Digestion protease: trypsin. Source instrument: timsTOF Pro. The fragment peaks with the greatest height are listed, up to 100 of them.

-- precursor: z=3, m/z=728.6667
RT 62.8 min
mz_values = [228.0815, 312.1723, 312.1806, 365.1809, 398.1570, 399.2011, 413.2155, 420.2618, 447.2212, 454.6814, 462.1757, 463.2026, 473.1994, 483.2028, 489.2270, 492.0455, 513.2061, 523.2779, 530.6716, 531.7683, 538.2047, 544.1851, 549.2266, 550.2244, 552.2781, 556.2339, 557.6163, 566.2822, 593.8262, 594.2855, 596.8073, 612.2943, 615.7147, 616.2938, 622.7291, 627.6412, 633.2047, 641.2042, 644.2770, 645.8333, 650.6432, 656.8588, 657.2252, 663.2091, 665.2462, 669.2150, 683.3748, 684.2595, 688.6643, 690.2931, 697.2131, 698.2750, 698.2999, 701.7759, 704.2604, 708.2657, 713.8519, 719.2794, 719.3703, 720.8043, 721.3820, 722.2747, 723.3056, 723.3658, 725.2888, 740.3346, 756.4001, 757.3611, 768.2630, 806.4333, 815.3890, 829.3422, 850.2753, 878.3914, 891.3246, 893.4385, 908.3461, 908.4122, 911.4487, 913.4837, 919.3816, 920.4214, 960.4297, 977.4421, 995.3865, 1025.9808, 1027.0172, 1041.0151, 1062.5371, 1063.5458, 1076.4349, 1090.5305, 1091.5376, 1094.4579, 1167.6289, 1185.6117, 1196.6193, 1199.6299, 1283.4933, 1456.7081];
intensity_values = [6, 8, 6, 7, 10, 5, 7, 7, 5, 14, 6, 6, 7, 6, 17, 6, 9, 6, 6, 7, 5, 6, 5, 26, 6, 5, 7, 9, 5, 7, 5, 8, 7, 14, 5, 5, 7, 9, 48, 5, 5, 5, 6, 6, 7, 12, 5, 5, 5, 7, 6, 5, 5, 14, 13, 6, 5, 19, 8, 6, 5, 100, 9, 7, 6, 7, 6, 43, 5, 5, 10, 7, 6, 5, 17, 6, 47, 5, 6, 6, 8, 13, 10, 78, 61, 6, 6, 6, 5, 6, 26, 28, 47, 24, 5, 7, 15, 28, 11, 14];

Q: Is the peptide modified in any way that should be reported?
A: Yes, it is modified: carbamidomethylation on C16.

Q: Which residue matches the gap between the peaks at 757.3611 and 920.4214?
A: The separation is 163.0603, consistent with tyrosine (Y) at residue mass 163.0633.

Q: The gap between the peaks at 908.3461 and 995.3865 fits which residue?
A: The gap equals 87.0404 and corresponds to serine (S), which has a residue mass of 87.0320.

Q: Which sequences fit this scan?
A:
- NQTHYIYGIVSWGDGC(cam)GEK - very high

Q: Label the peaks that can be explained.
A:
m/z 454.6814: y8++
m/z 463.2026: b4-H2O
m/z 489.2270: b8++
m/z 550.2244: y5
m/z 644.2770: b5
m/z 665.2462: y6
m/z 704.2604: y7-H2O
m/z 722.2747: y7
m/z 740.3346: b6-NH3
m/z 757.3611: b6
m/z 891.3246: y8-NH3
m/z 908.3461: y8
m/z 920.4214: b7
m/z 960.4297: b8-NH3
m/z 977.4421: b8
m/z 995.3865: y9
m/z 1062.5371: a9
m/z 1063.5458: a9 isotope
m/z 1076.4349: y10-H2O
m/z 1090.5305: b9
m/z 1094.4579: y10

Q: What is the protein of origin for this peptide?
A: trypsin (LOC113080849, A0A6P6NJP3, Carassius auratus), residues 661 to 679 (shared; other genes: 11).

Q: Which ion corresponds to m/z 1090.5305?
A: What appears at m/z 1090.5305 is b9, namely the first 9 residues (NQTHYIYGI), charge 1+.

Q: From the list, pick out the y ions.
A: y5, y6, y7, y8, y9 and y10.